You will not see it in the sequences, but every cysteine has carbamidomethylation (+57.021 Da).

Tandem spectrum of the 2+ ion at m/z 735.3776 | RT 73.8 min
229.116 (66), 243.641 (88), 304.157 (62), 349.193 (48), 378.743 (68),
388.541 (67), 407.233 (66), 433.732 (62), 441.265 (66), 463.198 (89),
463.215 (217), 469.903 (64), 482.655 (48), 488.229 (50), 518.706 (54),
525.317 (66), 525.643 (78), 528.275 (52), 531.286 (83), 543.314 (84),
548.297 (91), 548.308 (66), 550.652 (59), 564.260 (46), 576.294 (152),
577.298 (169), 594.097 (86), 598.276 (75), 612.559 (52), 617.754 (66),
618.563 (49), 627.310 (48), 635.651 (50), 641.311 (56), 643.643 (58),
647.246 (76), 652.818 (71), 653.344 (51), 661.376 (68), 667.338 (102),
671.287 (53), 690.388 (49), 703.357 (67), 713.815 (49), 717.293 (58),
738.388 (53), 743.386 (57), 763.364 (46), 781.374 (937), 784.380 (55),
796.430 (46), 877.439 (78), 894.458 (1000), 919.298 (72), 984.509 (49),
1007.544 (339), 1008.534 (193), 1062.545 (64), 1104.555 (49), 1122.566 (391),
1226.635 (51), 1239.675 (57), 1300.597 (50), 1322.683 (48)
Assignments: 304.157: y2 +ER, 667.338: y5 +SYL, 781.374: y6 +N, 894.458: y7 +L, 1007.544: y8 +L, 1122.566: y9 +D, 1322.683: y11 +SL, 463.215: b4, 576.294: b5 +L, 763.364: y6-H2O, 877.439: y7-NH3, 1104.555: y9-H2O, 229.116: int(LD)
Best hit: FSLDLLNSYLER
Confidence in the match: 0.99
Mods: none | Chemical formula: C67H104N16O21 | Monoisotopic mass: 1468.7562 Da | Precursor error: -10.6 ppm | Cleavage: one end was not made by the enzyme | Residues the ladder does not order: S2-L3, S8-L10, E11-R12

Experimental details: The proteins underwent trypsin digestion. The instrument used was timsTOF Pro.